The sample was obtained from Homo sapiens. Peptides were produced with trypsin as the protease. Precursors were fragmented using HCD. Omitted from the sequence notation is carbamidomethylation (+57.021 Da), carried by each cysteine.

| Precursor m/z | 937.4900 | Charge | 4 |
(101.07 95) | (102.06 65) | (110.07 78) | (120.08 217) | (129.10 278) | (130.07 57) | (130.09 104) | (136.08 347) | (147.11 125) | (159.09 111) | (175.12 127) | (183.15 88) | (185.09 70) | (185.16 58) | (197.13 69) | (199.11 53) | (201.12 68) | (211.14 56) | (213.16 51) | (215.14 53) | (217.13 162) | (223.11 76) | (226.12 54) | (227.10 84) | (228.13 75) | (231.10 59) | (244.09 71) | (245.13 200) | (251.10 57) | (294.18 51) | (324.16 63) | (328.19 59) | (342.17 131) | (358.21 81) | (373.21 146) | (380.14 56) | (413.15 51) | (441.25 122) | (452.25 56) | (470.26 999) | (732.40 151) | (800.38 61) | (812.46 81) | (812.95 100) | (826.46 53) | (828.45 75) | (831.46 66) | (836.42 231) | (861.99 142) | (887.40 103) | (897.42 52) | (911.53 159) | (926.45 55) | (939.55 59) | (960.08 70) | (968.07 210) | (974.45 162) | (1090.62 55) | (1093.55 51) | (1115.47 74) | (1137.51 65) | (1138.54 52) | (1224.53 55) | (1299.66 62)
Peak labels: y1 = 147.11; y3 = 373.21; y4 = 470.26; y7 = 800.38; y8 = 887.40; y9 = 974.45; y10 = 1137.51; y11 = 1224.53; b8 = 826.46; b9 = 939.55; b16^2+ = 812.46; b17^2+ = 861.99; b18^2+ = 911.53; b19^2+ = 968.07; y1-18 = 129.10; y1-17 = 130.09; y4-18 = 452.25; y16-18^2+ = 897.42; PL-28 internal = 183.15; VI-28 internal = 185.16; TL-18 internal = 197.13; PE-28 internal = 199.11; PL internal = 211.14; VI internal = 213.16; TL internal = 215.14; PF-28 internal = 217.13; SY-28 internal = 223.11; PE internal = 227.10; VQ internal = 228.13; TE internal = 231.10; QD internal = 244.09; PF internal = 245.13; SY internal = 251.10; PPE internal = 324.16; IPF internal = 358.21; ESY internal = 380.14; Q immonium = 101.07; E immonium = 102.06; F immonium = 120.08; Y immonium = 136.08
Call: KPLLESGTLGTKGNVQVVIPFLTESYSSSQDPPEK at M+1
Confidence: probable, 90%
Share of listed intensity explained: 71% | Source protein: Ubiquitin-like modifier-activating enzyme 1 (UBA1, P22314) | Taxon: Homo sapiens